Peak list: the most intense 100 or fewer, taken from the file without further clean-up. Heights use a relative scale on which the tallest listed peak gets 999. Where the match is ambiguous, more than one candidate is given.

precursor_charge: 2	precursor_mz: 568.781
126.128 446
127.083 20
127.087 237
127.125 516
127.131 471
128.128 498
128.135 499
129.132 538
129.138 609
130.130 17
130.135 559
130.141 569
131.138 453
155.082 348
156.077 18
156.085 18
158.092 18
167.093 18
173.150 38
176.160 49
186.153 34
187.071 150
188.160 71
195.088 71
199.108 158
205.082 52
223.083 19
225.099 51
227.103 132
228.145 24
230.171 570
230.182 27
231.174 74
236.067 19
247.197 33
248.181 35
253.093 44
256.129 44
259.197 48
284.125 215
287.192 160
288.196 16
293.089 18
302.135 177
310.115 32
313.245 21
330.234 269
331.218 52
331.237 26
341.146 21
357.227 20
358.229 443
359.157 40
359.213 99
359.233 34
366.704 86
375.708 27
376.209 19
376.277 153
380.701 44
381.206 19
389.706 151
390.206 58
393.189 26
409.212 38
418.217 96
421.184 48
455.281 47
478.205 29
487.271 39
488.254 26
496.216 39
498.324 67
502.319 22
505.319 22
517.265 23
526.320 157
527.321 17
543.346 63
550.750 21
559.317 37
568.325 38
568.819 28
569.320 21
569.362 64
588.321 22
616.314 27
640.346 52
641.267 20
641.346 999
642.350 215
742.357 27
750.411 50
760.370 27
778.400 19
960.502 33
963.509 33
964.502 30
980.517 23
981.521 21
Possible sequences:
* [TMT6plex]-GAPADHGPEG: 0.99
Mods: a TMT 6/10/11-plex tag on the N-terminus
Intensity explained: 86%
Cleavages seen: 8 of 9
Protein match: Translocation protein SEC62 (Sec62, Q8BU14)
Protein positions: 325-334
Observed mass: 1135.547 Da
Residues whose order the peaks leave open: E9-G10
Fragment ions:
  126.128 tag reporter
  127.087 internal GP-CO
  127.125 tag reporter
  127.131 tag reporter
  128.128 tag reporter
  128.135 tag reporter
  129.132 tag reporter
  129.138 tag reporter
  130.130 tag reporter
  130.135 tag reporter
  130.141 tag reporter
  131.138 tag reporter
  155.082 internal GP
  156.085 internal GP isotope
  167.093 internal HG-CO
  187.071 y2-H2O
  195.088 internal HG
  199.108 internal PE-CO
  205.082 y2
  225.099 internal DH-CO
  227.103 internal PE
  230.171 whole tag
  231.174 whole tag isotope
  253.093 internal DH
  259.197 a1
  284.125 y3-H2O
  287.192 b1
  288.196 b1 isotope
  302.135 y3
  310.115 internal DHG
  330.234 a2
  331.237 a2 isotope
  341.146 y4-H2O
  358.229 b2
  359.157 y4
  359.233 b2 isotope
  380.701 b6-H2O^2
  381.206 b6-H2O^2 isotope
  389.706 b6^2
  390.206 b6^2 isotope
  409.212 b7-H2O^2
  418.217 b7^2
  421.184 internal PADH
  455.281 b3
  478.205 y5-H2O
  496.216 y5
  498.324 a4
  526.320 b4
  527.321 b4 isotope
  641.346 b5
  642.350 b5 isotope
  750.411 a6
  778.400 b6

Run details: Sample organism: Mus musculus. Sample details: material: cultured cortical neurons; time: 14-15 days in vitro; medium: Basal Medium Eagle with B-27, FBS, glucose, L-glutamine; extract: phosphopeptide enrichment; mixed conditions: control vector (channels 126-128C) and Slk knockdown shRNA (channels 129N-131). Proteins were proteolysed with trypsin. Acquisition details: instrument Q Exactive, fragmentation HCD.